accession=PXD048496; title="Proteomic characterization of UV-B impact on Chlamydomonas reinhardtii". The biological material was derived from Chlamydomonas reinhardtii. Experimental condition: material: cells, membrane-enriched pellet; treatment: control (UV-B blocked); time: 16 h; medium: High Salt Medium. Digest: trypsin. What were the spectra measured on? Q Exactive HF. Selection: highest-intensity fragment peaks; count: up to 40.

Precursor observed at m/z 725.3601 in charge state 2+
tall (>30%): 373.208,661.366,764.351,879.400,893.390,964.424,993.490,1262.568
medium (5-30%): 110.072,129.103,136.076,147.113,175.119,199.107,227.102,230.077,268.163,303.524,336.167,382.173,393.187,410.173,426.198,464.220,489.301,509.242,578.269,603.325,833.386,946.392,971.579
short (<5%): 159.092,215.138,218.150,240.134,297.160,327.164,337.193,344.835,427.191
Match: (fo)-AVHGANWEALPEK
Confidence in the match: 0.70
What each peak is: 147.113 (y(1)); 373.208 (y(3)); 199.107 (b(2)); 336.167 (b(3)); 393.187 (b(4)); 464.220 (b(5)); 578.269 (b(6)); 764.351 (b(7)); 893.390 (b(8)); 964.424 (b(9)); 129.103 (y(1)-H2O); 110.072 (imm H); 159.092 (imm W)